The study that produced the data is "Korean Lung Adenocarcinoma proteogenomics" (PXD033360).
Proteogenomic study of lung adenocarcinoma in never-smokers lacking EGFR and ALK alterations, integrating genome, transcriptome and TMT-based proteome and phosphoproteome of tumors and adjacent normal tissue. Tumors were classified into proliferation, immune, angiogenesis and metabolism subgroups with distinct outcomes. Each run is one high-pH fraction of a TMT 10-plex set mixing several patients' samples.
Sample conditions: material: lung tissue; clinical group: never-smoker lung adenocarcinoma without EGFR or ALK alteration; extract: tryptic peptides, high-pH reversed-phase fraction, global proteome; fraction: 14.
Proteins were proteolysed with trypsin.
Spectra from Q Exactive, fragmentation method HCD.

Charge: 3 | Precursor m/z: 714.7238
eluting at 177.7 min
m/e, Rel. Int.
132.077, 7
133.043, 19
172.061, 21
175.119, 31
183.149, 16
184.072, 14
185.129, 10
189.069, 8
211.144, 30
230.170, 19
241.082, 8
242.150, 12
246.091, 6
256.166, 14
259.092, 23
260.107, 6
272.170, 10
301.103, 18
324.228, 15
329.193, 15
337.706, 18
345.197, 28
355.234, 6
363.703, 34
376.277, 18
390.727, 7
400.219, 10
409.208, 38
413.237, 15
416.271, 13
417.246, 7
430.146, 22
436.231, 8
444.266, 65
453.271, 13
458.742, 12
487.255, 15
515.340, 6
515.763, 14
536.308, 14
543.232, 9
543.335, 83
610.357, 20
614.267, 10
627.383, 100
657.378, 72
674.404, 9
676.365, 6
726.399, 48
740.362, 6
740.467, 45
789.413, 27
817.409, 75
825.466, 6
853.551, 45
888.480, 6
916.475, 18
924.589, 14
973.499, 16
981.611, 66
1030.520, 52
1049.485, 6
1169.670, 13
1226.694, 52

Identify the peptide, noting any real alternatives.
  (+229.16)-DVVNC(+57.02)VGGMGALLPLLER, 99%

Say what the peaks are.
- 133.043: imm C(cam)
- 175.119: y1
- 183.149: LP-CO internal
- 185.129: AL internal
- 189.069: GM internal
- 211.144: LP internal
- 230.170: whole tag
- 242.150: GAL internal
- 246.091: GGM internal
- 260.107: C(+57.02)V internal
- 324.228: LLP internal
- 345.197: b1
- 355.234: GALL internal
- 400.219: y3-NH3
- 416.271: a2
- 417.246: y3
- 444.266: b2
- 453.271: PLLE internal
- 515.340: a3
- 543.335: b3
- 610.357: y5-NH3
- 627.383: y5
- 657.378: b4
- 740.467: y6
- 789.413: a5
- 817.409: b5
- 853.551: y7
- 888.480: a6
- 916.475: b6
- 924.589: y8
- 973.499: b7
- 981.611: y9
- 1030.520: b8
- 1169.670: y11
- 1226.694: y12